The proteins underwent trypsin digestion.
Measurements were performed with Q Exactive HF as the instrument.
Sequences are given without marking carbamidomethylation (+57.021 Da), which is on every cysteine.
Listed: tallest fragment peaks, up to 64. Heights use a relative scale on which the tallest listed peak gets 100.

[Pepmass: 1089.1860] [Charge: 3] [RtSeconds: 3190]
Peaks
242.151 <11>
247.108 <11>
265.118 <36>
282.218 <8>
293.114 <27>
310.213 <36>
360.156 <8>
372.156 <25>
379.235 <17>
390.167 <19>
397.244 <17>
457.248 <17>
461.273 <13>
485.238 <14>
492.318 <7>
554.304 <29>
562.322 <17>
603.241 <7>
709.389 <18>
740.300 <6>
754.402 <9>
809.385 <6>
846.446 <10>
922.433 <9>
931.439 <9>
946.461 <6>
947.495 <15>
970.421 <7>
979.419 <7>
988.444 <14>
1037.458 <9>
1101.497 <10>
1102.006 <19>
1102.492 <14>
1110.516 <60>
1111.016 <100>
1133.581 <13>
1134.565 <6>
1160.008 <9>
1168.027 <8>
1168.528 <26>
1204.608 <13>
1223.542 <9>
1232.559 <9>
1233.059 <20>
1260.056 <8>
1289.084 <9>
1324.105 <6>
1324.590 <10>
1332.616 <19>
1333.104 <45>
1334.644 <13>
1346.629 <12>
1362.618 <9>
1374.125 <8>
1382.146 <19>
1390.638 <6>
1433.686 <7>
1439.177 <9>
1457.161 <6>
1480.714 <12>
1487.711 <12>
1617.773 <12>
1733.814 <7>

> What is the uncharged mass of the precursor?
3264.536 Da, from (m/z − 1.00728) × 3.

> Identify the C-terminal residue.
Lysine (K)

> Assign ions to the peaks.
461.273 (y4), 562.322 (y5 +T), 709.389 (y6 +F), 846.446 (y7 +H), 947.495 (y8 +T), 1133.581 (y9 +W), 1204.608 (y10 +A), 1480.714 (y12 +FE), 1617.773 (y13 +H), 809.385 (y13^2+), 988.444 (y16^2+ +DQD), 1110.516 (y18^2+ +PF), 1168.027 (y19^2+ +D), 1232.559 (y20^2+ +E), 1289.084 (y21^2+ +I), 1332.616 (y22^2+ +S), 1382.146 (y23^2+ +V), 293.114 (b2 +EY), 390.167 (b3 +P), 1160.008 (b19^2+), 922.433 (y15-17^2+), 1101.497 (y18-18^2+), 1102.006 (y18-17^2+), 1223.542 (y20-18^2+), 1324.105 (y22-17^2+), 372.156 (b3-18), 485.238 (b4-18), 265.118 (a2), 310.213 (PIV internal), 360.156 (DPF internal), 397.244 (PIVS internal), 603.241 (PFDQD internal), 740.300 (PFDQDH internal), 1111.016 (y18^2+ isotope), 1233.059 (y20^2+ isotope)

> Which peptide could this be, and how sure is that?
EYPIVSIEDPFDQDHFEAWTHFTSQVK [very strong, 99%]

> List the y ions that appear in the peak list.
y4, y5, y6, y7, y8, y9, y10, y12, y13, y16, y18, y19, y20, y21, y22 and y23.